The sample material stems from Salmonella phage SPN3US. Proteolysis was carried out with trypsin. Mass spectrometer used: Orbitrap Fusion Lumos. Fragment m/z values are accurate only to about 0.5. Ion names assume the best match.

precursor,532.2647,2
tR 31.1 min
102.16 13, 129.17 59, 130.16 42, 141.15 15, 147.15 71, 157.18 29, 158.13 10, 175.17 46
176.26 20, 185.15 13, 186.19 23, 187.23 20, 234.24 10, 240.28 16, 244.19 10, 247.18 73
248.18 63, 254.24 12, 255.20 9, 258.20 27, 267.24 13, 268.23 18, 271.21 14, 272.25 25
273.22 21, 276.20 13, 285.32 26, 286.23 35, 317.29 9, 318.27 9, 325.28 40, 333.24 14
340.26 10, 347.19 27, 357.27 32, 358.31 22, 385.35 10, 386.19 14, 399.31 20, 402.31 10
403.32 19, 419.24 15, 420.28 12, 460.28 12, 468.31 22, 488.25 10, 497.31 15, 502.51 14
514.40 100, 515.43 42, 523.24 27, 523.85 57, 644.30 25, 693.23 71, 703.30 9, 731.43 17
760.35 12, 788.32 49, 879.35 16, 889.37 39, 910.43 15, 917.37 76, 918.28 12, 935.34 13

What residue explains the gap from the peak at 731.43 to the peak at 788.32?
For a gap of 56.89, the match is glycine (G), with residue mass 57.02.

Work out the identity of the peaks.
129.17 = a1, 147.15 = y1, 276.20 = y2, 333.24 = y3, 399.31 = b3, 523.24 = precursor-H2O++, 644.30 = b5, 731.43 = b6, 788.32 = b7, 917.37 = b8, 918.28 = b8 isotope

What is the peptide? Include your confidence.
RIEMNSGEK
ID confidence: 99%
Competing matches: none close